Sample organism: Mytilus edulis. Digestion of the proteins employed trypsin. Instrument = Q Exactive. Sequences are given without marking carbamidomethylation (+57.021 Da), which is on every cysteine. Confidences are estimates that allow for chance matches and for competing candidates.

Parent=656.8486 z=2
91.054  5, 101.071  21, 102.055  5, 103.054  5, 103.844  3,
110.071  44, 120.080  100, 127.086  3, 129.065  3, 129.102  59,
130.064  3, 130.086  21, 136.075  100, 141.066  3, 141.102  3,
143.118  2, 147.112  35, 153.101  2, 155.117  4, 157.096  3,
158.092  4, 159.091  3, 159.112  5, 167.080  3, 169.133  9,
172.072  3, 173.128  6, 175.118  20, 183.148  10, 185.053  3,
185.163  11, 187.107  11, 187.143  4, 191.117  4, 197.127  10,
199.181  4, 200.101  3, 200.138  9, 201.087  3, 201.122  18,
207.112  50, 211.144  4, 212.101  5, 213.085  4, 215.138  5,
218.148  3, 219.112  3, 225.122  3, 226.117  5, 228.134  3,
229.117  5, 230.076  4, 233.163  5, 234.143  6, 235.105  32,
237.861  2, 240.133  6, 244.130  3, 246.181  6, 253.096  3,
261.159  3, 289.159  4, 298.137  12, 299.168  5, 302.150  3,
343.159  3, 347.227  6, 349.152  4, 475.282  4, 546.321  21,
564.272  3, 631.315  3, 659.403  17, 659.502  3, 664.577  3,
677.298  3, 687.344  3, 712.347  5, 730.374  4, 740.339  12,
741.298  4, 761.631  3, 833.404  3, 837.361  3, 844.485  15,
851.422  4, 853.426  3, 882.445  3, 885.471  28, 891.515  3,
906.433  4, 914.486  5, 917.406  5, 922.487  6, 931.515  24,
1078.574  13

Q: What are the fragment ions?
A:
| m/z | ion |
|---|---|
| 147.112 | y1 +K |
| 246.181 | y2 +V |
| 347.227 | y3 +T |
| 475.282 | y4 +Q |
| 546.321 | y5 +A |
| 659.403 | y6 +L |
| 844.485 | y8 +NA |
| 931.515 | y9 +S |
| 1078.574 | y10 +F |
| 235.105 | b2 +YA |
| 129.102 | y1-H2O |
| 130.086 | y1-NH3 |
| 914.486 | y9-NH3 |
| 207.112 | a2 |
| 173.128 | int. TV-CO |
| 191.117 | int. AF-CO |
| 200.101 | int. AQ |
| 201.122 | int. TV |
| 219.112 | int. AF |
| 299.168 | int. NAL |
| 101.071 | immonium Q |
| 120.080 | immonium F |
| 136.075 | immonium Y |

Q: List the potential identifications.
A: YAFSNALAQTVK
Confidence in the match: almost certain

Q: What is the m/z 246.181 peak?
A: The identity of the m/z 246.181 peak is y2: the last 2 residues (VK), charge 1+.

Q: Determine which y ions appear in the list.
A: y1, y2, y3, y4, y5, y6, y8, y9 and y10.

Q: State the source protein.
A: RMND1 (MEDL_59039, A0A8S3UWY1), residues 256 to 267.

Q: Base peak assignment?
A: The peak at m/z 136.075 belongs to immonium Y, i.e. the immonium ion of tyrosine.